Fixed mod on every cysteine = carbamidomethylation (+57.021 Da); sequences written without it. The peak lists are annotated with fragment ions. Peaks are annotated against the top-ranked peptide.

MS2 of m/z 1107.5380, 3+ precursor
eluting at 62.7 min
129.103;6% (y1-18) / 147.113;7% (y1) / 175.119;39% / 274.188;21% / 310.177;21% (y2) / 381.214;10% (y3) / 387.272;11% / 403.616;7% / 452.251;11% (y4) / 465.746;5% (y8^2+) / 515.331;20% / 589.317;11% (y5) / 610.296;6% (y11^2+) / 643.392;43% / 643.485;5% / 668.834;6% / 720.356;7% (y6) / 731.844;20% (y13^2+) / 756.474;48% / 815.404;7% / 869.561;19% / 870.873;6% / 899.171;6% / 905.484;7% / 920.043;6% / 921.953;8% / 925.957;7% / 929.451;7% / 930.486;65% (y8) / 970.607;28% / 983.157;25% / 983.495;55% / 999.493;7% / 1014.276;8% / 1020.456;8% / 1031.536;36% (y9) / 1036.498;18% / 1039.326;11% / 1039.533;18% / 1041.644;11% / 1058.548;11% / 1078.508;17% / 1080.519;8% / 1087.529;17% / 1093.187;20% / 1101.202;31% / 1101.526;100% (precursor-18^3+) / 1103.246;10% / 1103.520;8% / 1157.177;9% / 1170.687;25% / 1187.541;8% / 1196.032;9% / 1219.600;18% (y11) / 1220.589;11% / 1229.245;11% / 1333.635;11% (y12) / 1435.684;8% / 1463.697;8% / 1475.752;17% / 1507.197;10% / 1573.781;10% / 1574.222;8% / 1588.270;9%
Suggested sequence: EAGTLLSSKNVRVN(+0.98)CLDENGMTPLMHAAYK
Match probability: 40%
Other candidates: EAGTLLSSKN(+0.98)VRVNCLDENGMTPLMHAAYK (confidence 35%); EAGTLLSSKNVRVNCLDEN(+0.98)GMTPLMHAAYK (confidence 5%); something else (confidence 20%)
Source protein: Ankyrin repeat and MYND domain-containing protein 2 (ANKMY2, Q8IV38)
Residues: 27-56
Taxon: Homo sapiens
Observed mass: 3319.592 Da

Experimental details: The analysed material came from Homo sapiens. Peptide fragmentation: HCD.